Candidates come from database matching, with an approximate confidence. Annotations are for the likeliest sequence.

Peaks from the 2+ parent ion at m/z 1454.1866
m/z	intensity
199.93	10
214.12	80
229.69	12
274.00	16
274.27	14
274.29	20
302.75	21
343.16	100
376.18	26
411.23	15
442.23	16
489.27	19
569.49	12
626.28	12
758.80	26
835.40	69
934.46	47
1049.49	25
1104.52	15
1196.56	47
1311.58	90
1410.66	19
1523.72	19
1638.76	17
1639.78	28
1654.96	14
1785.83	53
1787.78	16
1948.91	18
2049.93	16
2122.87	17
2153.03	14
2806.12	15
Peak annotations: 343.16 b3, 1311.58 y11, 214.12 b2, 835.40 y7, 1785.83 y15, 1196.56 y10, 934.46 y8, 1639.78 y14 isotope, 376.18 y3, 1049.49 y9, 489.27 y4, 1523.72 y13, 1410.66 y12, 1948.91 y16, 1638.76 y14, 2049.93 y17, 442.23 b4, 1104.52 b10-H2O, 626.28 b6-H2O
Likeliest peptide: NVEVSDLTTYFDLVDFDVTNMLNDK, high, 99%
PTMs: none; Formula: C128H195N29O46S; Share of listed intensity explained: 76%; Backbone bonds with an ion: 16 of 24; Protein match: Larval serum protein 1 beta chain (Lsp1beta, P11996)

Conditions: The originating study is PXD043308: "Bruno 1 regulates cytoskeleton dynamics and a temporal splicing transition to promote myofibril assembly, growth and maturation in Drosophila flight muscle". The sample was sourced from Drosophila melanogaster. Conditions of this sample: material: flight muscle. enzyme=trypsin. Fragmentation: HCD; instrument: Q Exactive HF.